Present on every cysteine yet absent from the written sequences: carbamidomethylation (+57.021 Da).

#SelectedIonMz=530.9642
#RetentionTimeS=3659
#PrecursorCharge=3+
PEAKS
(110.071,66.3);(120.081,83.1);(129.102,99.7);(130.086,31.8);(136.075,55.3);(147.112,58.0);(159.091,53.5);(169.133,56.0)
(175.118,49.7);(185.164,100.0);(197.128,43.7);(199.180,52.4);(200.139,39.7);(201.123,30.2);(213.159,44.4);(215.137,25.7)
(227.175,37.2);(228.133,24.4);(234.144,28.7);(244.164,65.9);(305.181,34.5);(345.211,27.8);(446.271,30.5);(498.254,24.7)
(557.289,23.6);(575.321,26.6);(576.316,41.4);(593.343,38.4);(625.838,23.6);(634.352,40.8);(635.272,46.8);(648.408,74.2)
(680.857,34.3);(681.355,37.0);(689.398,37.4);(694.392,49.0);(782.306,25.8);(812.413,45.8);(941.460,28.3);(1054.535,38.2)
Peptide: LVQPVLESNLHWR
Est. probability: 99%
Next best: none found
PTMs: none; Molecular formula: C73H115N21O19; Monoisotopic mass: 1589.8678 Da; Explained intensity: 31%; Bonds covered: 7 of 12; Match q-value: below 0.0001; Species: Nasonia vitripennis; Stretches of unproven order: L1-V2, P4-V5, S8-L10, H11-W12
Assignments:
y1 175.12
y3 498.25
y6 812.41
y7 941.46
y8 1054.54
y10^2 625.84
b2 213.16
y11-H2O^2 680.86
y11-NH3^2 681.36
a2 185.16
imm. H 110.07
imm. W 159.09

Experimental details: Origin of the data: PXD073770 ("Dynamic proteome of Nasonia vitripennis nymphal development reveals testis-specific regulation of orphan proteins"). Biological source: Nasonia vitripennis. The proteins underwent trypsin digestion. Acquisition instrument: Q Exactive HF.